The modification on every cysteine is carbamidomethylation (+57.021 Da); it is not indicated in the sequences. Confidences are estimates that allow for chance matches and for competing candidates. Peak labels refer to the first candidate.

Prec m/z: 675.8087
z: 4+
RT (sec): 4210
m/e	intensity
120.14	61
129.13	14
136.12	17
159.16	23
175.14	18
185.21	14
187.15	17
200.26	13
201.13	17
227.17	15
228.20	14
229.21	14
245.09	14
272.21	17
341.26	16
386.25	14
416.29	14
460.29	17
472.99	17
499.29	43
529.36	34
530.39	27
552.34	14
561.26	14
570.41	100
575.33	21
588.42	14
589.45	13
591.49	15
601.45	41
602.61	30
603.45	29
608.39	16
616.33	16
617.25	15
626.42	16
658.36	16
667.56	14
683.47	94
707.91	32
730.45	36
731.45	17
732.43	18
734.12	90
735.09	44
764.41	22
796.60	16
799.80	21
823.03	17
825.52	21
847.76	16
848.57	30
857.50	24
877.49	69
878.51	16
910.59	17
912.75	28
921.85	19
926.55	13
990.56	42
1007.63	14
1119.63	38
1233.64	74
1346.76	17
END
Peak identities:
734.12: b12²⁺
877.49: y7
120.14: imm F
601.45: y5
730.45: y6
529.36: b9²⁺
912.75: b15²⁺
175.14: y1
472.99: b8²⁺
731.45: y6+i
878.51: y7+i
616.33: b5
667.56: b11-H2O²⁺
416.29: y3
Proposed sequence: HDEPHPCALFFDLDEFEANLQR
How sure: very strong
Modified residues: only the fixed ones
Calculated mass: 2699.2075 Da
Error: -0.6 ppm
Share of listed intensity explained: 28%
Bond coverage: 9 of 21
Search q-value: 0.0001
Protein match: Orn/DAP/Arg decarboxylase 2 N-terminal domain-containing protein (A0A913XHZ9)
Location: 47-68
Taxon: Exaiptasia diaphana
Order not shown by the fragments: H1-H5, P6-A8, F10-D12, L13-E15, A18-N19, L20-Q21

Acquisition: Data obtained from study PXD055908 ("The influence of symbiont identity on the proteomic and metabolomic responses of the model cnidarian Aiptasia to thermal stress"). Sample: Exaiptasia diaphana. Sample details: material: host tissue fraction (symbionts removed). Digest: trypsin. Data were collected with HCD fragmentation on Orbitrap Fusion Lumos. Fragment tolerance: 0.5 m/z.